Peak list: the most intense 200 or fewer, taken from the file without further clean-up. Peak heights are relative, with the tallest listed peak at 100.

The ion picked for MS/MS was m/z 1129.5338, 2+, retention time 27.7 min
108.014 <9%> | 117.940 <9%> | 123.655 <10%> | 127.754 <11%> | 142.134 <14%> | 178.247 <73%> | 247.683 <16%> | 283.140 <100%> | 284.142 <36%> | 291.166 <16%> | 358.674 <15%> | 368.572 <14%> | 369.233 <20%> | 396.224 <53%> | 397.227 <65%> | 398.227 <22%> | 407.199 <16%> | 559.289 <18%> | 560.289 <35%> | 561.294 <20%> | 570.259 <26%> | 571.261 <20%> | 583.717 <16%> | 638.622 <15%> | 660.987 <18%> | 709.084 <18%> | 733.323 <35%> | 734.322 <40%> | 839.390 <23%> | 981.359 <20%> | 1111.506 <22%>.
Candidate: RYSAYAKLYDFFYEM(+15.99)FK - about even, 60%
Measured neutral mass: 2257.053 Da
Fragment ions: 570.259 [y4] | 733.323 [y5] | 407.199 [b3] | 571.261 [y4 isotope]

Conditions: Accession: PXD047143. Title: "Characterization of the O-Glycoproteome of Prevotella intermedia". Organism(s): Prevotella intermedia ATCC 25611 = DSM 20706. Recorded for this sample: strain: ATCC 25611. Protease used: trypsin. Recorded on Orbitrap Fusion Lumos.